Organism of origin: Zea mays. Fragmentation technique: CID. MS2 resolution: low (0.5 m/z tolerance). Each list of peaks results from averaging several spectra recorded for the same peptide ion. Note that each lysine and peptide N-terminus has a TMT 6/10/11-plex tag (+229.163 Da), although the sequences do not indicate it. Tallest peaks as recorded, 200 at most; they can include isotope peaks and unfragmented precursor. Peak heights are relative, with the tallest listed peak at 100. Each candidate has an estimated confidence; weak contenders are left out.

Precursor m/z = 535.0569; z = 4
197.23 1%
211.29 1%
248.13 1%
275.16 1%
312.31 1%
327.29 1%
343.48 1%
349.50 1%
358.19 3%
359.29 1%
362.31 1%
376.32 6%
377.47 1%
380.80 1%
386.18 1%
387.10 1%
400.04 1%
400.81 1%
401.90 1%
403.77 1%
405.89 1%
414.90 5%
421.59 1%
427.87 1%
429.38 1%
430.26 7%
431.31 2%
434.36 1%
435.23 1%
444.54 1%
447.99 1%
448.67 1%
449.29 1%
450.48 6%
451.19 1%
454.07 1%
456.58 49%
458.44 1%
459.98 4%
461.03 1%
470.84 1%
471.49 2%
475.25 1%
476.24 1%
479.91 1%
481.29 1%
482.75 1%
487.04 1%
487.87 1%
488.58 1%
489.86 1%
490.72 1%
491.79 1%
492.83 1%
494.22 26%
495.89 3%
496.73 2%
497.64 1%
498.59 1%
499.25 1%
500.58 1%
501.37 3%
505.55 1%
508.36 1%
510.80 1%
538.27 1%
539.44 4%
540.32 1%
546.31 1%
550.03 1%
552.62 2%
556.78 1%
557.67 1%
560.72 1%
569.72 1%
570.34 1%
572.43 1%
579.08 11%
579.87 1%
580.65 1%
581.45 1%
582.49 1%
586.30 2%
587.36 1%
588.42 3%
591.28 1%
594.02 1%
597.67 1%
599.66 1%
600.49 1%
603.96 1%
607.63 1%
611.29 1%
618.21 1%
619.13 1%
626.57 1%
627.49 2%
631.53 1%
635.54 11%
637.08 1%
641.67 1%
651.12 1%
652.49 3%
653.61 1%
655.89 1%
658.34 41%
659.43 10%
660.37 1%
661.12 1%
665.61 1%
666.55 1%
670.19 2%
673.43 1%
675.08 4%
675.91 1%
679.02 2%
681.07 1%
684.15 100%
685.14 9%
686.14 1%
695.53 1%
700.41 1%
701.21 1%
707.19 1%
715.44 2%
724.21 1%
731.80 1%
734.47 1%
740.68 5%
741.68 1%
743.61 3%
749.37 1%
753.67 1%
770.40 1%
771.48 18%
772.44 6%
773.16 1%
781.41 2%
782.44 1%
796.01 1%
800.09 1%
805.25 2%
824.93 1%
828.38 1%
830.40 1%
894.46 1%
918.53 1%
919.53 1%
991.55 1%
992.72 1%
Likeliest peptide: EAVELPLTHHELYK
Probability: 99%
Modifications: only the fixed ones
Calculated mass: 2136.1985 Da
Cleavages seen: 11 of 13
Stretches of unproven order: E1-A2, T8-H9
Interpreted peaks: y1 at 376.32, y2 at 539.44, y3 at 652.49, y5++ at 459.98, y7++ at 579.08, y8++ at 635.54, y9++ at 684.15, y9+++ at 456.58, y10++ at 740.68, y10+++ at 494.22, y11++ at 805.25, b2 at 430.26, b4 at 658.34, b5 at 771.48, b10++ at 679.02, y9-H2O++ at 675.08, a3 at 501.37, y1 isotope at 377.47, b2 isotope at 431.31, y2 isotope at 540.32, y3 isotope at 653.61, b4 isotope at 659.43, b5 isotope at 772.44